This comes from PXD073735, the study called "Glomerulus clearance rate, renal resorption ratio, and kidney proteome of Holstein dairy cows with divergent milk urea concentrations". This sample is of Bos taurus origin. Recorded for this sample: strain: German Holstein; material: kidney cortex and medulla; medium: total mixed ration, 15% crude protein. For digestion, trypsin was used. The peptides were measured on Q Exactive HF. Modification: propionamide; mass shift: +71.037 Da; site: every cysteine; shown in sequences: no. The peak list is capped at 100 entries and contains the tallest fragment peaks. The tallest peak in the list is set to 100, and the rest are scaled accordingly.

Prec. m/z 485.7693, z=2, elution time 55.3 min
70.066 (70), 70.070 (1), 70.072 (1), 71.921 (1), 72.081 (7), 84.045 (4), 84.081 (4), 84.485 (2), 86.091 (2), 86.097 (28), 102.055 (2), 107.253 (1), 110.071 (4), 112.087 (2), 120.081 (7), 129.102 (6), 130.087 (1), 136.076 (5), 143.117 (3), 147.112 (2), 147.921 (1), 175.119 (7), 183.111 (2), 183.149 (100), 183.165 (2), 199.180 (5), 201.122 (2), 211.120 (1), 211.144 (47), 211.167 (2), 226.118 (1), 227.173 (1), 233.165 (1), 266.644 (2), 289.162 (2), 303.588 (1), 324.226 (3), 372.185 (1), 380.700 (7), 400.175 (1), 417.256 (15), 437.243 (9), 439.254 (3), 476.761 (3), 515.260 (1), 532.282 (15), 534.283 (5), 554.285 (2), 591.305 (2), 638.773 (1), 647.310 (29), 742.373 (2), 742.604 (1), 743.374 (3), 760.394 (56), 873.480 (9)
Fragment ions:
a2: 183.149
P immonium: 70.066
y6: 760.394
b2: 211.144
y5: 647.310
L/I immonium: 86.097
y3: 417.256
y4: 532.282
y7++: 437.243
y7: 873.480
y6++: 380.700
y1: 175.119
internal II-CO: 199.180
K-NH3 immonium: 84.081
y6-NH3: 743.374
b4: 439.254
parent-H2O++: 476.761
b3: 324.226
y2: 289.162
b5: 554.285
R-NH3 immonium: 112.087
y4++: 266.644
internal II: 227.173
y6-NH3++: 372.185
y4-NH3: 515.260
Interpretation: PIIDDKNR
Certainty: 99%
Mods: none; Monoisotopic mass: 969.5243 Da; Explained intensity: 85%; Cleavages seen: 7 of 7; Measured neutral mass: 969.524 Da; Termini: one end was not made by the enzyme